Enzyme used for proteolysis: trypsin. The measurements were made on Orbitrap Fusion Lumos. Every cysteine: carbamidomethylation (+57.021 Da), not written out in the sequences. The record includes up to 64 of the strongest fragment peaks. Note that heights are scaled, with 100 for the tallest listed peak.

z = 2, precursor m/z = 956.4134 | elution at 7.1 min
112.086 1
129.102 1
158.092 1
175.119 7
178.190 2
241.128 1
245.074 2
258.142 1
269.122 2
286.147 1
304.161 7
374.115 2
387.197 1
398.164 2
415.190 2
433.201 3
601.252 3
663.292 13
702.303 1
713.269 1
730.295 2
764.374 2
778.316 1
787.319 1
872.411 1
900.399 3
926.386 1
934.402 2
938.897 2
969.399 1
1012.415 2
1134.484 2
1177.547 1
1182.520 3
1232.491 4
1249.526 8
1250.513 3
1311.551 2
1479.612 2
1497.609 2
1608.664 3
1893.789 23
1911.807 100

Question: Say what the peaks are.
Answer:
* 175.119 = y1
* 304.161 = y2
* 433.201 = y3
* 663.292 = y5
* 778.316 = y6
* 1012.415 = y8
* 1182.520 = y10
* 1311.551 = y11
* 1497.609 = y13
* 286.147 = b2
* 415.190 = b3
* 601.252 = b5
* 730.295 = b6
* 787.319 = b7
* 900.399 = b8
* 1249.526 = b11
* 1479.612 = b13
* 1608.664 = b14
* 158.092 = y1-NH3
* 269.122 = b2-NH3
* 398.164 = b3-NH3
* 713.269 = b6-NH3
* 1232.491 = b11-NH3
* 387.197 = a3
* 702.303 = a6
* 1911.807 = parent
* 258.142 = internal-GIS
* 112.086 = immonium R-NH3

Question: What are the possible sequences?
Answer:
1) REEGEEGISFDTEEER, secure

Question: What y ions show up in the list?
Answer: y1, y2, y3, y5, y6, y8, y10, y11 and y13.